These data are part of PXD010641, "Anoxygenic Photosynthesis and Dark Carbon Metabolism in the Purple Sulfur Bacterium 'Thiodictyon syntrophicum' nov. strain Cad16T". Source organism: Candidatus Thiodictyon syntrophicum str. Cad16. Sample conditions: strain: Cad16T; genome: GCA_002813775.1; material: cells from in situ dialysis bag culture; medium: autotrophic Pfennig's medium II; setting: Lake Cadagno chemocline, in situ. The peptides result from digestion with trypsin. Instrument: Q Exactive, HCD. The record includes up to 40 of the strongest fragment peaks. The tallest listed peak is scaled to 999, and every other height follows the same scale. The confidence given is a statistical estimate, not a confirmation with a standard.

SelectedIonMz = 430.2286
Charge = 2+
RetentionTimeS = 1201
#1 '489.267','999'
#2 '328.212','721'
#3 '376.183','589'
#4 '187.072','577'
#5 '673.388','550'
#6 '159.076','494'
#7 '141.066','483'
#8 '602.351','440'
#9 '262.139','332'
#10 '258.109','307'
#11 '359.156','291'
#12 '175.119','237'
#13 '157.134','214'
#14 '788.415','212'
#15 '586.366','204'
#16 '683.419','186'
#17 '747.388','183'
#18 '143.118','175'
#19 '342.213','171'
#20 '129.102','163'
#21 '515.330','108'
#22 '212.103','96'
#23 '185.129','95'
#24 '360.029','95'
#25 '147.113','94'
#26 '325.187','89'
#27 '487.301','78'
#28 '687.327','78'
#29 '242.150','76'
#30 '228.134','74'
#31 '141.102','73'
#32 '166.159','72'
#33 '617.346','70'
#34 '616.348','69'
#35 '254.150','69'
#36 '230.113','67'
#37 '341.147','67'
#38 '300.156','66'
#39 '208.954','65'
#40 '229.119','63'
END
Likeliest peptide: ADALINDK
How sure: 99%
Mods: none
Chemical formula: C36H62N10O14
Theoretical neutral mass: 858.4447 Da
Mass error: -2.4 ppm
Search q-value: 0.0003
Precursor neutral mass: 858.443 Da
Stretches of unproven order: none
Peak assignments:
147.113	y1
262.139	y2
376.183	y3
489.267	y4
602.351	y5
673.388	y6
788.415	y7
187.072	b2
258.109	b3
129.102	y1-H2O
359.156	y3-NH3
159.076	a2
230.113	a3
157.134	AL-CO internal
185.129	AL internal
228.134	IN internal
300.156	DAL internal